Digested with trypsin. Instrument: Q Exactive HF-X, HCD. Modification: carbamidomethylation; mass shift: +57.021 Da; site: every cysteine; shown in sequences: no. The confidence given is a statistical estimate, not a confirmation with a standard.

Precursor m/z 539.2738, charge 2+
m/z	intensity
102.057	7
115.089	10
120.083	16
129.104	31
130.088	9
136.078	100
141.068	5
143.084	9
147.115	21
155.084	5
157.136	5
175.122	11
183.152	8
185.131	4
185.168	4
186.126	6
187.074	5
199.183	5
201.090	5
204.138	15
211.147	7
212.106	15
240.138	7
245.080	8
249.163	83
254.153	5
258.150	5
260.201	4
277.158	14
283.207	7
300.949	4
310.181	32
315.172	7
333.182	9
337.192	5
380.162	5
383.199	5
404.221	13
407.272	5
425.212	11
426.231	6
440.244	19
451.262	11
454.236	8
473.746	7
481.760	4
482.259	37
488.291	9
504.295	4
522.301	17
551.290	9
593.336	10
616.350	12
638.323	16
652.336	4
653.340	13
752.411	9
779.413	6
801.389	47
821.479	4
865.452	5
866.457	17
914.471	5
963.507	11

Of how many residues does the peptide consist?
Its length is 9 residues.

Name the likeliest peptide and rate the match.
YIYSFAEGK
Match confidence: secure, 99%

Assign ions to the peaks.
{"147.115": "y1", "204.138": "y2", "333.182": "y3", "404.221": "y4", "551.290": "y5", "638.323": "y6", "801.389": "y7", "914.471": "y8", "277.158": "b2", "129.104": "y1-H2O", "130.088": "y1-NH3", "186.126": "y2-H2O", "315.172": "y3-H2O", "249.163": "a2", "187.074": "int EG", "201.090": "int AE", "102.057": "immonium E", "120.083": "immonium F", "136.078": "immonium Y"}

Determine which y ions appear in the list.
y1, y2, y3, y4, y5, y6, y7 and y8.

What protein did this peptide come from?
Pyruvate, phosphate dikinase (ppdK, A0A2X0QBX0, Brochothrix thermosphacta), residues 4 to 12.